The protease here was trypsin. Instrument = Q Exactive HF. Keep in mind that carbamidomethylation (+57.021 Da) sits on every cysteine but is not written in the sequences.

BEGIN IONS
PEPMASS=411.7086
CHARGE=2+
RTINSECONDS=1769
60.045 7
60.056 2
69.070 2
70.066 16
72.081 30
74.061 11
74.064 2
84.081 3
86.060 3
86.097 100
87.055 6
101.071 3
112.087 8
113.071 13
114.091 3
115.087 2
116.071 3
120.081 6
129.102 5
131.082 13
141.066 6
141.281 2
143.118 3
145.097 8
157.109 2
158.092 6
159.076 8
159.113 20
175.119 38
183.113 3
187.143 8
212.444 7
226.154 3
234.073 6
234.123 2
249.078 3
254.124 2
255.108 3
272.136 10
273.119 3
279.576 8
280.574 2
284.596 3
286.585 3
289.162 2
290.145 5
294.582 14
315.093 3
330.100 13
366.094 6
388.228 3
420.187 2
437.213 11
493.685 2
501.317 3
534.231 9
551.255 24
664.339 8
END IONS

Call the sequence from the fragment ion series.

A precursor at m/z 411.7086 with charge 2+ means a neutral mass of 821.403 Da.

Here is the y series, read from the C-terminus and starting from water plus a proton (19.018):
y1 175.119: +156.101 = R
y2 290.145: +115.026 = D
y3 437.213: +147.068 = F
y4 551.255: +114.042 = N
y5 664.339: +113.084 = L/I
How far from the last y ion to MH+? 158.07 = a gap, perhaps A + S, or G + T

Sequence with mass gaps: [158.07]LNFDR. Mass does not tell L from I, so L stands for either.

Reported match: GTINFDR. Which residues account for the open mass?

Gap 158.07 -> GT (158.069)
Its calculated mass is 821.403 Da, and the precursor gives 821.403.

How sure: firm, 98%
Matched peaks: 175.119 -> y1 +R | 290.145 -> y2 +D | 437.213 -> y3 +F | 551.255 -> y4 +N | 664.339 -> y5 +I | 159.076 -> b2 +GT | 157.109 -> y1-18 | 158.092 -> y1-17 | 272.136 -> y2-18 | 273.119 -> y2-17 | 420.187 -> y3-17 | 534.231 -> y4-17 | 141.066 -> b2-18 | 131.082 -> a2 | 74.061 -> immonium T | 86.097 -> immonium L/I | 87.055 -> immonium N | 112.087 -> immonium R-17 | 120.081 -> immonium F